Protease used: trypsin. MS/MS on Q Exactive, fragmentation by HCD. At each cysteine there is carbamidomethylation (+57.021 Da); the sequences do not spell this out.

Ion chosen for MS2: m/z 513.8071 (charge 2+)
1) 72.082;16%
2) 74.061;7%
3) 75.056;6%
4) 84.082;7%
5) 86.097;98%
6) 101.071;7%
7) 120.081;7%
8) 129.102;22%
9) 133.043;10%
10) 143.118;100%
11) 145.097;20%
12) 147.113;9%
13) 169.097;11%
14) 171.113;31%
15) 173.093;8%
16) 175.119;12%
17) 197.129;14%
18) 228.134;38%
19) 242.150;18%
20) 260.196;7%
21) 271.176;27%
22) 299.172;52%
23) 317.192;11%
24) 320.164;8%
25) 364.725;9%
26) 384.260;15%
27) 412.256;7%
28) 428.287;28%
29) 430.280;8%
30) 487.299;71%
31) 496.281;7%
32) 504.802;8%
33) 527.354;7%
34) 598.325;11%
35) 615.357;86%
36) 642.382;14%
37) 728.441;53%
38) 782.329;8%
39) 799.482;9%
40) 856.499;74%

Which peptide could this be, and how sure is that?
{"GIGAIQGLAAR": "99%"}

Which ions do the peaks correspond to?
a2 = 143.118; immonium L/I = 86.097; y6 = 615.357; y9 = 856.499; y5 = 487.299; y7 = 728.441; b4 = 299.172; b3 = 228.134; b2 = 171.113; a4 = 271.176; IQ internal = 242.150; a5 = 384.260; y1 = 175.119; y3 = 317.192; y6-17 = 598.325; y8 = 799.482; y7^2 = 364.725; y4 = 430.280; parent-18^2 = 504.802; immonium Q = 101.071; b5 = 412.256

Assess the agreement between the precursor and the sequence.
The m/z should be 513.8064 in theory, so the error is +1.4 ppm.

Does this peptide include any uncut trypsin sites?
No missed sites.

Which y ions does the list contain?
y1, y3, y4, y5, y6, y7, y8 and y9.